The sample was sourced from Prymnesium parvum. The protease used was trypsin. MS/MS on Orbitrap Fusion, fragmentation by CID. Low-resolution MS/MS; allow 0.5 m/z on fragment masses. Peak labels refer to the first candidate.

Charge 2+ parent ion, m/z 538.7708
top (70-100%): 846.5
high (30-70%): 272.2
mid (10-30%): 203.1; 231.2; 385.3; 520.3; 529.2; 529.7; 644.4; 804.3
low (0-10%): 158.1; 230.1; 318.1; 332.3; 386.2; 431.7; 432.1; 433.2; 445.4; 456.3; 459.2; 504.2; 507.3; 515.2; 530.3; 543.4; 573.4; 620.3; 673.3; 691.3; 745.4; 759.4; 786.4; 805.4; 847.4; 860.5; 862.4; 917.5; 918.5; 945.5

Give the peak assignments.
[(846.5, "y8"), (203.1, "a2"), (231.2, "b2"), (529.7, "precursor-H2O++"), (644.4, "y6"), (759.4, "y7"), (573.4, "y5"), (332.3, "y3"), (945.5, "y9"), (445.4, "y4"), (745.4, "b7"), (433.2, "b4"), (504.2, "b5"), (318.1, "b3"), (847.4, "y8 isotope")]

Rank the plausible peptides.
MVSDAQLNAK
Certainty: near certain
Next best: none

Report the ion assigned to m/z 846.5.
What appears at m/z 846.5 is y8, namely the last 8 residues (SDAQLNAK), charge 1+.

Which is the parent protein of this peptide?
Eukaryotic translation initiation factor 3 subunit E (AB1Y20_020195, A0AB34JUI7), residues 372 to 381.

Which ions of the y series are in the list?
y3, y4, y5, y6, y7, y8 and y9.